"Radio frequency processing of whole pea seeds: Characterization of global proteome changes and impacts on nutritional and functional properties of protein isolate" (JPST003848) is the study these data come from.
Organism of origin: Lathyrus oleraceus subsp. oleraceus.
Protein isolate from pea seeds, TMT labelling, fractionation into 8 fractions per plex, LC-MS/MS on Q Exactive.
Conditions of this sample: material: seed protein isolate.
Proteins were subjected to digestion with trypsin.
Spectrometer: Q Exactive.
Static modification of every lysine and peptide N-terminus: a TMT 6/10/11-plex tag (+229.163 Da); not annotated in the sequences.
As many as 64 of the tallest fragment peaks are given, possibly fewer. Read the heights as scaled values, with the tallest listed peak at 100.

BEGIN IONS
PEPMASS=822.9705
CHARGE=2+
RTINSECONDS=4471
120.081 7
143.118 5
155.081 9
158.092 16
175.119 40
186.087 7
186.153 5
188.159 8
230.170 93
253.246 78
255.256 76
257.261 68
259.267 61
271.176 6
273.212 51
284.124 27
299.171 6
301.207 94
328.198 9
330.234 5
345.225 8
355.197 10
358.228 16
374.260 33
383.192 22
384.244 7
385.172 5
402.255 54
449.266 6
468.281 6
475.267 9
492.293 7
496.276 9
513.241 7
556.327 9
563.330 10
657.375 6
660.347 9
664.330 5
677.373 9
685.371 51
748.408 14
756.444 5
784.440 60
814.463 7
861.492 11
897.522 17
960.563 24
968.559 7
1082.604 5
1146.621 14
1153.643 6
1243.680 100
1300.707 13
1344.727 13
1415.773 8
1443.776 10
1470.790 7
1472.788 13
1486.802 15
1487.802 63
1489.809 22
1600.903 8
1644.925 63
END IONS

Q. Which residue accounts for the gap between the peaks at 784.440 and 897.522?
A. Between the peaks lies a gap of 113.082, matching leucine or isoleucine (L/I), for which the residue mass is 113.084.

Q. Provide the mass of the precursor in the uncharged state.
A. Result 1643.926 Da; calc: (m/z − 1.00728) × 2.

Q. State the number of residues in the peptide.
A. Length: 14 residues.

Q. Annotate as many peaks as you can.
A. 175.119 y1, 345.225 y3, 492.293 y4, 563.330 y5, 677.373 y6, 748.408 y7, 861.492 y8, 960.563 y9, 1146.621 y11, 1243.680 y12, 1344.727 y13, 301.207 b1, 402.255 b2, 556.327 b4, 685.371 b5, 784.440 b6, 897.522 b7, 968.559 b8, 1082.604 b9, 1153.643 b10, 1300.707 b11, 158.092 y1-NH3, 271.176 y2-NH3, 328.198 y3-NH3, 475.267 y4-NH3, 660.347 y6-NH3, 384.244 b2-H2O, 273.212 a1, 374.260 a2, 657.375 a5, 756.444 a6, 1644.925 parent, 155.081 PG internal, 186.087 AN internal, 284.124 PGE internal, 299.171 LAN internal, 383.192 PGEV internal, 385.172 TPGE internal, 496.276 PGEVL internal, 120.081 immonium F, 230.170 cleaved tag

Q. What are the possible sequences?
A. ATPGEVLANAFGLR, almost certain

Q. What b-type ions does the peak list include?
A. b1, b2, b4, b5, b6, b7, b8, b9, b10 and b11.

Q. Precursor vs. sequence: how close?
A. The calculated value is m/z 822.9672, and the resulting error is +4.0 ppm.

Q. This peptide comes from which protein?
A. Legumin B (LEGB, P14594, Pisum sativum), residues 303 to 316 (shared; other genes: 3).

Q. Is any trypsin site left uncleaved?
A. There are none.